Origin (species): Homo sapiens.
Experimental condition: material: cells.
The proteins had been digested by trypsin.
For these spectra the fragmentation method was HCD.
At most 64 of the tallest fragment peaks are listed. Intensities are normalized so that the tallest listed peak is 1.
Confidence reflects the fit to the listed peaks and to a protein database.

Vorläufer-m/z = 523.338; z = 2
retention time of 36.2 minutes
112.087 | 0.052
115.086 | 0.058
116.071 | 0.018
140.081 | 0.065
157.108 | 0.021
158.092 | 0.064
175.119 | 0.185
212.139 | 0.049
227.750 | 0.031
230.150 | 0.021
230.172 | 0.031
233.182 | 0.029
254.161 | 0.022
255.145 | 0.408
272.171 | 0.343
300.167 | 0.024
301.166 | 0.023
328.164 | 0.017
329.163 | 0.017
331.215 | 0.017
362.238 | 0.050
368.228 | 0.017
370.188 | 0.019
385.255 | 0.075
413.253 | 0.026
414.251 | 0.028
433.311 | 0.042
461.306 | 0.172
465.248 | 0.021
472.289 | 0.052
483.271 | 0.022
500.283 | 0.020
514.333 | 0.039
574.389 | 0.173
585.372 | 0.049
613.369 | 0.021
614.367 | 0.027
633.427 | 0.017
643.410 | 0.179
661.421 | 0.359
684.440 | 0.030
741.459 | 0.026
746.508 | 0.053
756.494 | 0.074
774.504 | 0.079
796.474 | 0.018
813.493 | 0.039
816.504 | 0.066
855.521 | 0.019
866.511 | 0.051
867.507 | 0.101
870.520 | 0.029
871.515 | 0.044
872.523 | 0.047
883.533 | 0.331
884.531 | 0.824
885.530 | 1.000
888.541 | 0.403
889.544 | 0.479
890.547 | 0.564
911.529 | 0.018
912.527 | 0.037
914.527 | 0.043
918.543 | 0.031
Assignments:
| m/z | ion |
|---|---|
| 112.087 | immonium R-17 |
| 157.108 | y1-18 |
| 158.092 | y1-17 |
| 175.119 | y1 |
| 254.161 | y2-18 |
| 255.145 | y2-17 |
| 272.171 | y2 |
| 362.238 | b1 |
| 368.228 | y3-17 |
| 385.255 | y3 |
| 433.311 | a2 |
| 461.306 | b2 |
| 472.289 | y4 |
| 514.333 | parent-18(2+) |
| 574.389 | b3 |
| 585.372 | y5 |
| 633.427 | a4 |
| 643.410 | b4-18 |
| 661.421 | b4 |
| 684.440 | y6 |
| 746.508 | a5 |
| 756.494 | b5-18 |
| 774.504 | b5 |
Proposed peptide: (tmtpro)-GVISIPR
Reliability: 99%
Modifications: a TMTpro tag on the N-terminus | Elemental formula: C41[13C]7H85N11[15N]2O12 | Calculated mass: 1044.6616 Da | Intensity explained: 35% | Precursor neutral mass: 1044.661 Da | Residues the ladder does not order: none